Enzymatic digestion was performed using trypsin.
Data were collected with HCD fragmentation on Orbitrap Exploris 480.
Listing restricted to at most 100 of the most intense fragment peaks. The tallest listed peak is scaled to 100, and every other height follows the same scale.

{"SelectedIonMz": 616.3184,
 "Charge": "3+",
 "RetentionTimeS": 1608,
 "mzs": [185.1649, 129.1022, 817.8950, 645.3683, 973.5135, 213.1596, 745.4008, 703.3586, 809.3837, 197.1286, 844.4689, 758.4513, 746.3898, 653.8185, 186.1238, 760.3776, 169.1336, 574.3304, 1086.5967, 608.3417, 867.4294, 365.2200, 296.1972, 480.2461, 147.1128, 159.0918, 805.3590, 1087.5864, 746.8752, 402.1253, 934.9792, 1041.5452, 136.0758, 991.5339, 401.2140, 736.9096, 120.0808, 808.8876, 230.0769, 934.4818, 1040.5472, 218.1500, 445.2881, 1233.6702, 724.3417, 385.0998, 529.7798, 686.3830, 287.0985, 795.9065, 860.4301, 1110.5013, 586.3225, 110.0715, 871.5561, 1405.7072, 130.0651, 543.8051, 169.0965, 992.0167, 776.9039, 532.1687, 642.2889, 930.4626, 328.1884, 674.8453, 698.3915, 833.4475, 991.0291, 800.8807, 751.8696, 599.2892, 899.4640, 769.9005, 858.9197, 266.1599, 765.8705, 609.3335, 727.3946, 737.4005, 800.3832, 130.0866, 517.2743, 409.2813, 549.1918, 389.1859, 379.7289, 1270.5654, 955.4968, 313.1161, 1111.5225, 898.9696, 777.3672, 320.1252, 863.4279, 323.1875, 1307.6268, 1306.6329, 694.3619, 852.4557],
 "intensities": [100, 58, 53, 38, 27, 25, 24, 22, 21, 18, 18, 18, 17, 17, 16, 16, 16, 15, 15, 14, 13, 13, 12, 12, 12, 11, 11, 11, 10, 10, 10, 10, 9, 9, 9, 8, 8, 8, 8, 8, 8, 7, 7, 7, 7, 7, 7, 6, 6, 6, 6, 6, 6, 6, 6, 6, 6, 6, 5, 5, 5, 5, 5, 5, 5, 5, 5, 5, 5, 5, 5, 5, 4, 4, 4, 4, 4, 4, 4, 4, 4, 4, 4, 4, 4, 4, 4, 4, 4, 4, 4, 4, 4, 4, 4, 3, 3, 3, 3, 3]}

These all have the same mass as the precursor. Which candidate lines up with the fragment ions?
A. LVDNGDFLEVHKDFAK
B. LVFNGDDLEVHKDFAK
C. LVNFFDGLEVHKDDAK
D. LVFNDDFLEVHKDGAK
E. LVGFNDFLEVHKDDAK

The peptide is LVDNGDFLEVHKDFAK (A). The b and y ion matches total 19 for A, 13 for B, 5 for C, 5 for D and 5 for E.

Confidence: almost certain, 99%
Fragment annotation:
a2+	185.1649
y1-H2O+	129.1022
y14++	817.8950
y8+	973.5135
b2+	213.1596
y6+	745.4008
y12++	703.3586
y14-NH3++	809.3837
y7+	844.4689
y13++	760.3776
y9+	1086.5967
y5+	608.3417
y15++	867.4294
y3+	365.2200
y4+	480.2461
y1+	147.1128
int(DNGD)	402.1253
immonium F	120.0808
y14-H2O++	808.8876
int(DN)	230.0769
y2+	218.1500
y10+	1233.6702
int(DNG)	287.0985
immonium H	110.0715
y12+	1405.7072
y9++	543.8051
b3+	328.1884
y11++	674.8453
y13-NH3++	751.8696
y15-NH3++	858.9197
int(HK)	266.1599
y6-H2O+	727.3946
y1-NH3+	130.0866
y8-H2O+	955.4968
int(GDF)	320.1252
y12-H2O++	694.3619
Probable co-eluting peptide: GKPVVLAASTHDGEEVLIAEAARK, charge 4, m/z 616.09; its peaks: b2+ 186.1238, y4+ 445.2881, y5+ 574.3304, y6+ 645.3683, y7+ 758.4513